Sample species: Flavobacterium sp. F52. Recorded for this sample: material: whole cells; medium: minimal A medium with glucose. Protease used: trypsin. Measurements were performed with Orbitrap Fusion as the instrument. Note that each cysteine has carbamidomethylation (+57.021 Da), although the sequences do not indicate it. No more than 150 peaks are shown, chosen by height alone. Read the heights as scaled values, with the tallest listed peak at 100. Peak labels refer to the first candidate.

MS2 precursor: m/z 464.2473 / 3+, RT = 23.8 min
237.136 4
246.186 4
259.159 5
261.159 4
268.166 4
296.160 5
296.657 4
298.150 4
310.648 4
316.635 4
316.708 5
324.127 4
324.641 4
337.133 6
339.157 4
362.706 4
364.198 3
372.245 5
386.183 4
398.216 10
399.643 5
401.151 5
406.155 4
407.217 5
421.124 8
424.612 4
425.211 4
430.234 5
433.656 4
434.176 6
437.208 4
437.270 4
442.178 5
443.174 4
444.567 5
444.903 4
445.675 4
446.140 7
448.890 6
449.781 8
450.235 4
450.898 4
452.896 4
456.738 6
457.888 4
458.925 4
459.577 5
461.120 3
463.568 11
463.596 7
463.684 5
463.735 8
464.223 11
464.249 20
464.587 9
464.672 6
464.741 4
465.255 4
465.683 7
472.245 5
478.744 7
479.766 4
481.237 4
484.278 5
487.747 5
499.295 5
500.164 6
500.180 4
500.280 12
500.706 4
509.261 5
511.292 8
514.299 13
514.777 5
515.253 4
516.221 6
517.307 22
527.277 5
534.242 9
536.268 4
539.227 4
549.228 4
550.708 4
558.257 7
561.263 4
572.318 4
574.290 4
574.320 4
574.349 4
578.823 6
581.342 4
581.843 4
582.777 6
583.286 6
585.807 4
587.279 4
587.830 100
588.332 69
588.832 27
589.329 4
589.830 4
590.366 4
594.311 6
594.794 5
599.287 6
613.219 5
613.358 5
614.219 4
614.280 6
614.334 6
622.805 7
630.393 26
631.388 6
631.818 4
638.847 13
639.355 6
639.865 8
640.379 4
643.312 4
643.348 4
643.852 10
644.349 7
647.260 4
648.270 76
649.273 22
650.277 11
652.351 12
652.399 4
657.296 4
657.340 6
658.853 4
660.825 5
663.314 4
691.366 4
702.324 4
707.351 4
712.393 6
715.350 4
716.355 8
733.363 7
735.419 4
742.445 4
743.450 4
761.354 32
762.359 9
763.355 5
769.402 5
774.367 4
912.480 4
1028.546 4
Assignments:
574.349,y5
742.445,y7 +PA
449.781,y8²⁺ +R
514.299,y9²⁺ +E
587.830,y10²⁺ +F
652.351,y11²⁺ +E
622.805,b11²⁺
578.823,y10-H2O²⁺
643.348,y11-H2O²⁺
643.852,y11-NH3²⁺
316.635,b5-NH3²⁺
464.249,p³⁺
464.587,p³⁺+i
588.332,y10²⁺+i
588.832,y10²⁺+2i
589.329,y10²⁺+3i
644.349,y11-NH3²⁺+i
Best candidate: SEFERPANLSIK
Match probability: 0.95
Not ruled out: -
Molecular formula: C61H99N17O20
Share of listed intensity explained: 27%
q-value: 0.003
Neutral mass: 1389.720 Da